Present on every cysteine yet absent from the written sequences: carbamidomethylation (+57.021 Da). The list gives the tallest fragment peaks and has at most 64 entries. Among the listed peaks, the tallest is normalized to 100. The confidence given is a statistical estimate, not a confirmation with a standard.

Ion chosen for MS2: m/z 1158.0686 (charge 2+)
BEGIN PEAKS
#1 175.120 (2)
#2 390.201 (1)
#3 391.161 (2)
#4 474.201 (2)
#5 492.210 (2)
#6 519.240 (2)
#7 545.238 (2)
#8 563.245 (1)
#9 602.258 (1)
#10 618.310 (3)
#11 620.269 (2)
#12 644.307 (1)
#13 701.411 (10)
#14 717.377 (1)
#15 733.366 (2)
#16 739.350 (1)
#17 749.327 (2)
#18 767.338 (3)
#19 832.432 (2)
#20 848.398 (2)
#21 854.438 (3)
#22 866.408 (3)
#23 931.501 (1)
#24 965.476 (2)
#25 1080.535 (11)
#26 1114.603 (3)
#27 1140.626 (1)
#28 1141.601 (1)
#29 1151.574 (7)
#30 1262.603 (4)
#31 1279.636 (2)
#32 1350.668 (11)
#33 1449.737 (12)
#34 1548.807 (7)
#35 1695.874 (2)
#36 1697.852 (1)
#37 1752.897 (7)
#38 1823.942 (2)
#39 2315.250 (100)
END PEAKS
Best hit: AGFDTAGFVVAQAPEHVVENEK
How sure: 0.99
Mods: none
Chemical formula: C103H155N27O34
Error: -0.1 ppm
Matched intensity: 44%
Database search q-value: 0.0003
From protein: Ski2-like helicase (SRIMR7_04570, A0ABY3YTS5)
Species: Streptomyces rimosus
Stretches of unproven order: A1-D4, P14-E15, N20-K22
Explained peaks:
* 390.201 = y3
* 391.161 = b4
* 474.201 = b5-H2O
* 492.210 = b5
* 519.240 = y4
* 545.238 = b6-H2O
* 563.245 = b6
* 602.258 = b7-H2O
* 618.310 = y5
* 620.269 = b7
* 717.377 = y6
* 749.327 = b8-H2O
* 767.338 = b8
* 848.398 = b9-H2O
* 854.438 = y7
* 866.408 = b9
* 965.476 = b10
* 1080.535 = y9
* 1151.574 = y10
* 1262.603 = y11-NH3
* 1279.636 = y11
* 1350.668 = y12
* 1449.737 = y13
* 1548.807 = y14
* 1695.874 = y15
* 1752.897 = y16
* 1823.942 = y17

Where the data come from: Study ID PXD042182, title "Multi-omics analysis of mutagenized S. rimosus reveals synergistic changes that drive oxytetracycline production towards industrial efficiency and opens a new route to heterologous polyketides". Biological source: Streptomyces rimosus subsp. rimosus. Peptides were produced with trypsin as the protease. Instrument | Q Exactive HF. Where isotope peaks gave a fragment's charge, it was converted to its singly charged m/z.